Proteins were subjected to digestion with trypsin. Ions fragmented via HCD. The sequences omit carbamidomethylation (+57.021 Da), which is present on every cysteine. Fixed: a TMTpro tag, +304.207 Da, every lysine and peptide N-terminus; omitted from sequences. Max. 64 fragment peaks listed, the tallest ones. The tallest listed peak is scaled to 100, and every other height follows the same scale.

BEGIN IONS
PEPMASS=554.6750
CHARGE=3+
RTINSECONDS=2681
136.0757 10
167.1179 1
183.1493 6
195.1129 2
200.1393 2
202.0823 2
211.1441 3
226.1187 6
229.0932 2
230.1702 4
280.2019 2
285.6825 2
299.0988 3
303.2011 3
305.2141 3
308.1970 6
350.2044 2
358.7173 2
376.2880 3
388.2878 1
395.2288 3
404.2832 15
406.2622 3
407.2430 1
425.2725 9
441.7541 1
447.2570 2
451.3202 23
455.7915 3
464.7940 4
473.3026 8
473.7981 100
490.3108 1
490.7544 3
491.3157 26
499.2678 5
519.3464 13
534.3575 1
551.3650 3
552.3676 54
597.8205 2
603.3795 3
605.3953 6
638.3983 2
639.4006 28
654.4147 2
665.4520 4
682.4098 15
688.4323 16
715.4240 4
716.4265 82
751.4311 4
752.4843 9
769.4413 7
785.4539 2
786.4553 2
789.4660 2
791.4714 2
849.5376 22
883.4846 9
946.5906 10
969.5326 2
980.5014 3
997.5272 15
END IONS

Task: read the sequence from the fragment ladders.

The precursor ion at m/z 554.6750 carries charge 3+, so its neutral mass is 1661.003 Da.

The y series goes from the C-terminus, and its starting value is water plus a proton (19.018):
y1 451.3202: +432.3024 = K(+304.21)
y2 552.3676: +101.0474 = T
y3 639.4006: +87.0330 = S
y4 752.4843: +113.0837 = L/I
y5 849.5376: +97.0533 = P
y6 946.5906: +97.0530 = P
The gap from the last y ion to the whole peptide (MH+) is 715.42, which corresponds to an open gap

b ions: N-terminus first, starting mass one proton (1.007):
b1 404.2832: +403.2759 = V with the terminal +304.21
b2 491.3157: +87.0325 = S
b4 716.4265: +225.1108 = perhaps P + Q (order unknown)

Combined: VS(225.1108 Da)PPLSTK. These steps give only the mass of each gap. Read L as L or I.

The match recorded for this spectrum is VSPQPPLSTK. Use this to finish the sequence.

PQ accounts for the 225.1108 gap (calc. 225.111).
Total: 1661.001 Da calculated, 1661.003 Da from the precursor.

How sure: very strong, 99%
Fragment ions: {"167.1179": "internal-PP-CO", "183.1493": "internal-PL-CO", "195.1129": "internal-PP", "211.1441": "internal-PL", "226.1187": "internal-PQ", "305.2141": "whole tag", "308.1970": "internal-PPL", "376.2880": "a(1)", "395.2288": "internal-PPLS", "404.2832": "b(1)", "425.2725": "y(5)++", "451.3202": "y(1)", "464.7940": "y(6)-H2O++", "473.3026": "b(2)-H2O", "473.7981": "y(6)++", "491.3157": "b(2)", "534.3575": "y(2)-H2O", "552.3676": "y(2)", "639.4006": "y(3)", "688.4323": "a(4)", "716.4265": "b(4)", "752.4843": "y(4)", "849.5376": "y(5)", "946.5906": "y(6)"}